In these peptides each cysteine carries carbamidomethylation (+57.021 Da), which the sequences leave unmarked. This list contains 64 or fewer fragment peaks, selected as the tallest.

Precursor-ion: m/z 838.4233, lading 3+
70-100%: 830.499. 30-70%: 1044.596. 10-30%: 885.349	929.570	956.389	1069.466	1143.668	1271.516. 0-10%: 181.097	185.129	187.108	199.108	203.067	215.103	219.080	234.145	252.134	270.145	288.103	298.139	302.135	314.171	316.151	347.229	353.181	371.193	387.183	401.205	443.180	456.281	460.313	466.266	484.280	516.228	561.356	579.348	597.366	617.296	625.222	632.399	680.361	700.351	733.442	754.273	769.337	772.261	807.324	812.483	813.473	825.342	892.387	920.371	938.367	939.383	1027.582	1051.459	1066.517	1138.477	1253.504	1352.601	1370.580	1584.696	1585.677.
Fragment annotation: [(181.10, "int(PT-H2O)"), (185.13, "int(IA)"), (187.11, "int(DV-CO)"), (199.11, "int(PT)"), (203.07, "int(SD)"), (215.10, "int(DV)"), (219.08, "b2"), (234.15, "y2"), (252.13, "int(PTA-H2O)"), (270.15, "int(PTA)"), (288.10, "b3-H2O"), (298.14, "int(LSD-H2O)"), (302.14, "int(SDV)"), (314.17, "int(DVV)"), (316.15, "int(LSD)"), (347.23, "y3"), (371.19, "int(PTAT)"), (401.21, "int(SDVV)"), (456.28, "y9-H2O++"), (460.31, "y4"), (484.28, "int(PTATI)"), (561.36, "y5"), (625.22, "b6"), (632.40, "y6"), (733.44, "y7"), (772.26, "b7"), (812.48, "y8-H2O"), (813.47, "y8-NH3"), (830.50, "y8"), (885.35, "b8"), (892.39, "b9-CH4SO"), (929.57, "y9"), (938.37, "b9-H2O"), (956.39, "b9"), (1027.58, "y10-NH3"), (1044.60, "y10"), (1051.46, "b10-H2O"), (1069.47, "b10"), (1138.48, "b11-H2O"), (1143.67, "y11"), (1253.50, "b12-H2O"), (1271.52, "b12"), (1352.60, "b13-H2O"), (1370.58, "b13"), (1584.70, "b15")]
Proposed sequence: MSSFGDM(ox)IALSDVVDVPTATIISK (confident)
Mods: oxidation on M7
Theoretical neutral mass: 2512.2441 Da
Precursor mass error: +1.6 ppm
Bonds covered: 17 of 23
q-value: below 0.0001
Precursor neutral mass: 2512.248 Da
Stretches of unproven order: M1-S2, S3-D6, S11-D12, S23-K24

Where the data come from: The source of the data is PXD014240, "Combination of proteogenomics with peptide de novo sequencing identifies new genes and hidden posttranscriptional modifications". The biological material was derived from Sordaria macrospora. Recorded for this sample: strain: R19027 (wild type); genotype: wild type; genome: PRJNA391581; material: mycelium; time: 7 days; medium: BMM liquid medium; method: trypsin digestion, pH 8. Proteolysis: trypsin.